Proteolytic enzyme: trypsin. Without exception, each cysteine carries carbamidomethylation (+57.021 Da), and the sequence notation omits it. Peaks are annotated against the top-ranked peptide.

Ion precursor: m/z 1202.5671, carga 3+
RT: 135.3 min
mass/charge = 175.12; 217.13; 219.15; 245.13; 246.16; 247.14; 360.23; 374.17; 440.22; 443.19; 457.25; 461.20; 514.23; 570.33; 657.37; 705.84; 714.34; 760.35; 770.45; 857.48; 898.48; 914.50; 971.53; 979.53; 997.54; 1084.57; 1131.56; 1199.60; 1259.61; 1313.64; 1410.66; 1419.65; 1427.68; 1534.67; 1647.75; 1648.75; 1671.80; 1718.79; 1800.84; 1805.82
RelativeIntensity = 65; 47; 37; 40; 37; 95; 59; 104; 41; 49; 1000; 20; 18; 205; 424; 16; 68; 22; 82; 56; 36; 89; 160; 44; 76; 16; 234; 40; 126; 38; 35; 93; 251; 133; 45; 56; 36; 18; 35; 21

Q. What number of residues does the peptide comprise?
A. 35 amino acid residues.

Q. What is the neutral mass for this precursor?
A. 3604.679 Da [(m/z − 1.00728) × 3].

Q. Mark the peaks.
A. y1 = 175.12; y2 = 246.16; y4 = 457.25; y5 = 570.33; y6 = 657.37; y7 = 770.45; y8 = 857.48; y9 = 914.50; y10 = 971.53; y11 = 1131.56; y13 = 1259.61; y14 = 1419.65; y15 = 1534.67; y16 = 1647.75; y17 = 1718.79; y18 = 1805.82; b2 = 247.14; b3 = 360.23; b9 = 898.48; b10 = 997.54; b11 = 1084.57; b12 = 1199.60; b13 = 1313.64; b14 = 1427.68; b14 2+ = 714.34; b16 = 1671.80; b17 = 1800.84; y4-NH3 = 440.22; b10-H2O = 979.53; b14-NH3 = 1410.66; b14-NH3 2+ = 705.84; a2 = 219.15; int. PF-CO = 217.13; int. PF = 245.13; int. PFE = 374.17; int. PFES = 461.20; y16 13C = 1648.75

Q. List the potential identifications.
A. {"FVIISGHGSVSDNNPFESALDCGACGGSISLPNAR": 0.99}

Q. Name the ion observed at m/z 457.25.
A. m/z 457.25 is labelled y4, which refers to the last 4 residues (PNAR), charge 1+.